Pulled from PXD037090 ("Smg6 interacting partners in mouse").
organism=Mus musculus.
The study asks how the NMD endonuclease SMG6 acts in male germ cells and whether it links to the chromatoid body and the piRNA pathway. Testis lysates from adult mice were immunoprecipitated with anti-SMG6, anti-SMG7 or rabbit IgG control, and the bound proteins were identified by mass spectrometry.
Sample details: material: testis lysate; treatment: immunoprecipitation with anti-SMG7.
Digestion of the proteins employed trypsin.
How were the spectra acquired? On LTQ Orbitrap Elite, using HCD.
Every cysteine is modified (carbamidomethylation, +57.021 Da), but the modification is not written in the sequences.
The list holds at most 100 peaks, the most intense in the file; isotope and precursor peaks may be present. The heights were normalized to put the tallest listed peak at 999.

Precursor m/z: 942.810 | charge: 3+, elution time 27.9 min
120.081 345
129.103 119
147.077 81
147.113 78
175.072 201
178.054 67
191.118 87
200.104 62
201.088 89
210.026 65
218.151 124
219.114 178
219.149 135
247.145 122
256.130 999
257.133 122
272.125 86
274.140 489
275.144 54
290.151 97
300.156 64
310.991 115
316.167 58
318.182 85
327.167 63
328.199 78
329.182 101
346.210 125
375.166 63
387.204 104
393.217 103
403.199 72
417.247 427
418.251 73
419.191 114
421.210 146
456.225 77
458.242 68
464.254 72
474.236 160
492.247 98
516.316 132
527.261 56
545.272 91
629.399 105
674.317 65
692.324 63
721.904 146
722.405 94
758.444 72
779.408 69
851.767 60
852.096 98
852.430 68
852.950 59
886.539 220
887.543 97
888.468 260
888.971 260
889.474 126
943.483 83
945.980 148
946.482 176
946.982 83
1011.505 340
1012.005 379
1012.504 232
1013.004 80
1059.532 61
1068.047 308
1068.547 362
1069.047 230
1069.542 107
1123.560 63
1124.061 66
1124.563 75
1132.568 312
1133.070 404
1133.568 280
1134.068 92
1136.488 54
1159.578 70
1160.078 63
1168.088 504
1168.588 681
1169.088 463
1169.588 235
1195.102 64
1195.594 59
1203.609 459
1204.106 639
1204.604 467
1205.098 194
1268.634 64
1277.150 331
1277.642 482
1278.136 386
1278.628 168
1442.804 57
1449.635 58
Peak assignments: 147.113 y1+, 218.151 y2+, 346.210 y3+, 417.247 y4+, 516.316 y5+, 629.399 y6+, 758.444 y7+, 886.539 y8+, 1442.804 y13+, 721.904 y13++, 852.950 y15++, 888.468 y16++, 945.980 y17++, 1011.505 y18++, 1068.047 y19++, 1132.568 y20++, 1168.088 y21++, 1203.609 y22++, 1277.150 y23++, 851.767 y23+++, 175.072 b2+, 274.140 b3+, 421.210 b4+, 492.247 b5+, 692.324 b7+, 129.103 y1-H2O+, 328.199 y3-H2O+, 329.182 y3-NH3+, 1059.532 y19-NH3++, 1123.560 y20-H2O++, 1159.578 y21-NH3++, 1268.634 y23-NH3++, 256.130 b3-H2O+, 403.199 b4-H2O+, 474.236 b5-H2O+, 545.272 b6-H2O+, 674.317 b7-H2O+, 147.077 a2+, 393.217 a4+, 464.254 a5+, 191.118 int. FA-CO, 200.104 int. AQ, 201.088 int. AE, 219.114 int. FA, 219.149 int. VF-CO, 247.145 int. VF, 272.125 int. AAE, 290.151 int. FAA, 318.182 int. VFA, 419.191 int. FAAE, 456.225 int. DRSP, 120.081 Imm-F, 257.133 b3-H2O+ M+1, 275.144 b3+ M+1, 418.251 y4+ M+1, 722.405 y13++ M+1, 852.096 y23+++ M+1, 852.430 y23+++ M+2, 887.543 y8+ M+1, 888.971 y16++ M+1, 889.474 y16++ M+2, 946.482 y17++ M+1, 946.982 y17++ M+2, 1012.005 y18++ M+1, 1012.504 y18++ M+2, 1013.004 y18++ M+3, 1068.547 y19++ M+1, 1069.047 y19++ M+2, 1069.542 y19++ M+3, 1124.061 y20-H2O++ M+1, 1124.563 y20-H2O++ M+2, 1133.070 y20++ M+1, 1133.568 y20++ M+2, 1134.068 y20++ M+3, 1160.078 y21-NH3++ M+1, 1168.588 y21++ M+1, 1169.088 y21++ M+2, 1169.588 y21++ M+3, 1204.106 y22++ M+1, 1204.604 y22++ M+2, 1205.098 y22++ M+3, 1277.642 y23++ M+1, 1278.136 y23++ M+2, 1278.628 y23++ M+3
Candidates:
1. SSVFAAEIMDAFDRSPTDKELVAQAK (confidence 0.99)
Mods: none; Elemental formula: C123H196N32O42S; Calculated mass: 2825.3906 Da; Bonds covered: 19 of 25; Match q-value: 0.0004; Protein: Bcl-2-related ovarian killer protein (Bok, O35425); Protein positions: 7-32; Protein's organism: Mus musculus; Neutral mass: 2825.408 Da